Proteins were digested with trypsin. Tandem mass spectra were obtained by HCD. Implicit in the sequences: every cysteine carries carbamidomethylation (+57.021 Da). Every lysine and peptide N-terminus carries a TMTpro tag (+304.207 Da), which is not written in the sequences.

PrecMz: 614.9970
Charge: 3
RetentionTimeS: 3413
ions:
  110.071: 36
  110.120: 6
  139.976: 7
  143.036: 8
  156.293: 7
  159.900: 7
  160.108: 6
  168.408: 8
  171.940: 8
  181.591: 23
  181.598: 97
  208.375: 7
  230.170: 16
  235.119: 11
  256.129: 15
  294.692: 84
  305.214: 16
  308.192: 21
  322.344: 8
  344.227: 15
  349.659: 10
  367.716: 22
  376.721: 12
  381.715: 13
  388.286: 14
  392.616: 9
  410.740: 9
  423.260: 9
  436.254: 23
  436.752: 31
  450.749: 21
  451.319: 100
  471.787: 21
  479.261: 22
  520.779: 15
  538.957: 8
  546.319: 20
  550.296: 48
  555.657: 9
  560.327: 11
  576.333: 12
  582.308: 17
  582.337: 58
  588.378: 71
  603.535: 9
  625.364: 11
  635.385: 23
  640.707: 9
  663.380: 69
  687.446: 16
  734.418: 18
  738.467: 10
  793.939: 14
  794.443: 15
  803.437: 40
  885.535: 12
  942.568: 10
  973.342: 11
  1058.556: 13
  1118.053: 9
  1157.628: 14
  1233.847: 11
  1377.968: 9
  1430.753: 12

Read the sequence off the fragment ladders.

A precursor at m/z 614.9970 with charge 3+ means a neutral mass of 1841.969 Da.

y series, read from the C-terminus, starting from water plus a proton (19.018):
y1 451.319: +432.301 = K(+304.21)
y2 588.378: +137.059 = H
y3 687.446: +99.068 = V
y(n) 942.568: +255.122 = an unread stretch
Difference between MH+ and the last y ion: 900.41 = an unread stretch

From a start of one proton (1.007), the b ions read from the N-terminal end:
b1 436.254: +435.247 = M with the terminal +304.21
b2 550.296: +114.042 = N
b3 663.380: +113.084 = L/I
b4 734.418: +71.038 = A

Given the precursor mass, the b ion at 734.418 and the y ion at 942.568 break bonds that are 167.00 apart: S(+79.97)

What the steps support is MNLAS(+79.97)[255.122]VHK; they leave the rest open. L stands for leucine or isoleucine, which have the same mass.

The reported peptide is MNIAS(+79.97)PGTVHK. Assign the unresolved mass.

255.122 Da is PGT, whose residues add up to 255.122.
The whole peptide comes to 1841.972 Da, against 1841.969 measured.

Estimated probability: 0.99
Peak assignments: y1 (451.319); y2 (588.378); y2++ (294.692); y3 (687.446); y3++ (344.227); y5++ (423.260); y6 (942.568); y6++ (471.787); b1 (436.254); b2 (550.296); b3 (663.380); b4 (734.418); b5-H3PO4 (803.437); b8-H3PO4 (1058.556); b9-H3PO4 (1157.628); a3 (635.385); precursor-H3PO4+++ (582.337); internal PGT (256.129); immonium H (110.071); whole tag (305.214)